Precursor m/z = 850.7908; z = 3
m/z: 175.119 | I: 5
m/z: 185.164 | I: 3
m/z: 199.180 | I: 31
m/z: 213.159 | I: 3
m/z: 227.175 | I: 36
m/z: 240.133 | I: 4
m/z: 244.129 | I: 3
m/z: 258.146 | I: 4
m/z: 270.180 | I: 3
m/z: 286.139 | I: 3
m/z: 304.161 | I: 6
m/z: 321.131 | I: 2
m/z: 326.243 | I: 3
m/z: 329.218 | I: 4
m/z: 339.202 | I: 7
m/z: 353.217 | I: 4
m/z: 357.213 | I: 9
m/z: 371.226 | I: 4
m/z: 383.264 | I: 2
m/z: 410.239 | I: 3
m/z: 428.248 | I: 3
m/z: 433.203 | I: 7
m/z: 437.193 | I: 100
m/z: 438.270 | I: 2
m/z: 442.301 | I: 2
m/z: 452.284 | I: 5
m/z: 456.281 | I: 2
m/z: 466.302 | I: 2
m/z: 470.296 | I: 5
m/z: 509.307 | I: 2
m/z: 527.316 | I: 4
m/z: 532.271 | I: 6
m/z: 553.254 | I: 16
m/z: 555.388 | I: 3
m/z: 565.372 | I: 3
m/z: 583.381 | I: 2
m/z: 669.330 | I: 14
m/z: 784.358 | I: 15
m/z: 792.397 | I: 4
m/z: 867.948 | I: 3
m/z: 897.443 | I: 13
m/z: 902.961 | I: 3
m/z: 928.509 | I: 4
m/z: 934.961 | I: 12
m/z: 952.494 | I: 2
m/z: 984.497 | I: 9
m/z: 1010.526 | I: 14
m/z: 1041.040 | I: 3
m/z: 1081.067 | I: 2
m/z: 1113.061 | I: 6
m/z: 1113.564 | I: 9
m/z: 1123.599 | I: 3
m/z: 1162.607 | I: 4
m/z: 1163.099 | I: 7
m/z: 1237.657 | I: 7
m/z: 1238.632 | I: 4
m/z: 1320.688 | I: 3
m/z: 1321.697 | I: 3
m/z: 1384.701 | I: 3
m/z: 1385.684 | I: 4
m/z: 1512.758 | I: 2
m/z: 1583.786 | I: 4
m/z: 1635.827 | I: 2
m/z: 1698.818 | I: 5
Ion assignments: 175.119 -> y1+ +R; 304.161 -> y2+ +E; 433.203 -> y3+ +E; 532.271 -> y4+ +V; 669.330 -> y5+ +H; 784.358 -> y6+ +D; 897.443 -> y7+ +L; 1010.526 -> y8+ +L; 1123.599 -> y9+ +L; 1237.657 -> y10+ +N; 1384.701 -> y11+ +M[Oxidation]; 1512.758 -> y12+ +Q; 1583.786 -> y13+ +A; 792.397 -> y13++; 1698.818 -> y14+ +D; 934.961 -> y16++ +AV; 984.497 -> y17++ +V; 1041.040 -> y18++ +L; 1113.061 -> y20++ +GS; 1162.607 -> y21++ +V; 227.175 -> b2+ +IL; 326.243 -> b3+ +V; 383.264 -> b4+ +G; 470.296 -> b5+ +S; 583.381 -> b6+ +L; 1320.688 -> y11-CH4SO+; 902.961 -> y16-CH4SO++; 952.494 -> y17-CH4SO++; 1081.067 -> y20-CH4SO++; 452.284 -> b5-H2O+; 565.372 -> b6-H2O+; 199.180 -> a2+; 442.301 -> a5+; 555.388 -> a6+; 185.164 -> internal LV-CO; 213.159 -> internal LV; 240.133 -> internal GSL-H2O; 244.129 -> internal VGS; 258.146 -> internal GSL; 270.180 -> internal LVG; 286.139 -> internal AVD; 357.213 -> internal LVGS; 371.226 -> internal SLVA; 1113.564 -> y20++ isotope; 1163.099 -> y21++ isotope; 1321.697 -> y11-CH4SO+ isotope
Peptide call: ILVGSLVAVDAQM[Oxidation]NLLLDHVEER, probability 0.99
Elemental formula: C111H188N30O36S
Theoretical neutral mass: 2549.3523 Da
Bond coverage: 20 of 22
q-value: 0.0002
From protein: N-alpha-acetyltransferase 38, NatC auxiliary subunit (MAK31, P23059)
Taxon: Saccharomyces cerevisiae
Neutral mass: 2549.351 Da
Residues whose order the peaks leave open: A8-V9

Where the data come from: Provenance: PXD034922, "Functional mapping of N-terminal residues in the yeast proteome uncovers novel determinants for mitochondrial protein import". Organism: Saccharomyces cerevisiae. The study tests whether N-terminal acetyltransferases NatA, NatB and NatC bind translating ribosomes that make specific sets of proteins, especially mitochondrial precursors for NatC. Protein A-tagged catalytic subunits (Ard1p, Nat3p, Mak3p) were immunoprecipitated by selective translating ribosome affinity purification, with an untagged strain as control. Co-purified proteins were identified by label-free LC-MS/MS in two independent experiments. Sample conditions: strain: BY4741; material: cells; genotype: MAK3-protein A tagged; treatment: bait Mak3p (NatC); extract: IgG affinity purification of translating ribosomes (sel-TRAP). The sample was digested using trypsin. Instrument and fragmentation method: Q Exactive, HCD.